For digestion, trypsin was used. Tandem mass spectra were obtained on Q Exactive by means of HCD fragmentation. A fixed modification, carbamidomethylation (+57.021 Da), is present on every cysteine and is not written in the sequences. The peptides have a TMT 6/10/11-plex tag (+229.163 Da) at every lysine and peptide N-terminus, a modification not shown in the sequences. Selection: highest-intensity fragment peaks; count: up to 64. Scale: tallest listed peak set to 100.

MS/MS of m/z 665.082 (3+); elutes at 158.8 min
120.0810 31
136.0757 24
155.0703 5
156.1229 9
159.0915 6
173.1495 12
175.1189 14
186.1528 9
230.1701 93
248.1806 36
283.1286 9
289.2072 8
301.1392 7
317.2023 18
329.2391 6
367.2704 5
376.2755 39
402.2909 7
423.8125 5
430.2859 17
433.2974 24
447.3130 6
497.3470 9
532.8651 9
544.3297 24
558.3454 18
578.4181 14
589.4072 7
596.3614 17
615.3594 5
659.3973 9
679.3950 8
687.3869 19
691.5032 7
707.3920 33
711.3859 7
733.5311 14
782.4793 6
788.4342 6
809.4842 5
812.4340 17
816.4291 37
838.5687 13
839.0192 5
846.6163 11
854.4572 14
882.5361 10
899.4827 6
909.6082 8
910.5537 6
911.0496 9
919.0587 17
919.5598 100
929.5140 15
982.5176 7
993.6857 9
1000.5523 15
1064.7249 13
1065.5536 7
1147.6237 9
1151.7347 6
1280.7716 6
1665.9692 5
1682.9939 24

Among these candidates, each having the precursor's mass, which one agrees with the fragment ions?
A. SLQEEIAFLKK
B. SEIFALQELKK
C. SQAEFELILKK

A, i.e. SLQEEIAFLKK.

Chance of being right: 0.99
Peak assignments:
mz,ion
120.0810,immonium F
230.1701,intact tag
289.2072,a1
317.2023,b1
367.2704,y2(2+)
376.2755,y1
402.2909,a2
423.8125,y3(2+)
430.2859,b2
497.3470,y4(2+)
532.8651,y5(2+)
558.3454,b3
589.4072,y6(2+)
659.3973,a4
687.3869,b4
733.5311,y2
782.4793,y9(2+)
788.4342,a5
809.4842,b10(2+)
816.4291,b5
839.0192,y10(2+)
846.6163,y3
929.5140,b6
993.6857,y4
1000.5523,b7
1064.7249,y5
1147.6237,b8